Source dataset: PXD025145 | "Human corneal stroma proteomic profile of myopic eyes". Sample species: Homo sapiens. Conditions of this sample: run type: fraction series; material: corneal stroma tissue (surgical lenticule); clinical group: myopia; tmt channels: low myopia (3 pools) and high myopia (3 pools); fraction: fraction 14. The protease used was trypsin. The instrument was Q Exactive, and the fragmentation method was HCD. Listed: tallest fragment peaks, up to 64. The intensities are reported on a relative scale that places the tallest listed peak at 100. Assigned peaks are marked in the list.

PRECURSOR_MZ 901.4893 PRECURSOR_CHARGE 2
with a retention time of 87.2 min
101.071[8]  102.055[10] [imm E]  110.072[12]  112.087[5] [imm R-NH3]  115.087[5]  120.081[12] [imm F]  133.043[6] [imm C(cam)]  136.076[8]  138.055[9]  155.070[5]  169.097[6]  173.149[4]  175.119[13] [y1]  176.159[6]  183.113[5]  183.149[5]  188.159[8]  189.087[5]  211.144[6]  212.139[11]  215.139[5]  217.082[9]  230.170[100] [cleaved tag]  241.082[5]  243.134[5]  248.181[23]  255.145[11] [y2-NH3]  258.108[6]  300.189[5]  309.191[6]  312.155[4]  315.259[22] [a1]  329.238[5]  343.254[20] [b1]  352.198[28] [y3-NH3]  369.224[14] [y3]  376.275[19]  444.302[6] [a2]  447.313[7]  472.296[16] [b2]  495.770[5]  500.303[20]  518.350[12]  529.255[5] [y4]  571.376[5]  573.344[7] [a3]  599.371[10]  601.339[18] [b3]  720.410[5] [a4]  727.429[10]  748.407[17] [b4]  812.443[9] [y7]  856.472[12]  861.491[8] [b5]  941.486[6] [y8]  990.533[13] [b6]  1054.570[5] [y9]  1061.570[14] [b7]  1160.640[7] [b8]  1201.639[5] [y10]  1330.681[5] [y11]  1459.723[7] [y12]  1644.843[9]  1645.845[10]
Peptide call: (+229.16)-IEEFLEAVLC(+57.02)PPR
Posterior probability: 0.99
Mods: a TMT 6/10/11-plex tag on the N-terminus and carbamidomethylation on C10; Elemental formula: C79[13C]4H133N18[15N]O23S; Calculated mass: 1800.9647 Da; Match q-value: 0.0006; From protein: Chloride intracellular channel protein 1 (CLIC1, O00299); Location: 80-92; Observed mass: 1800.964 Da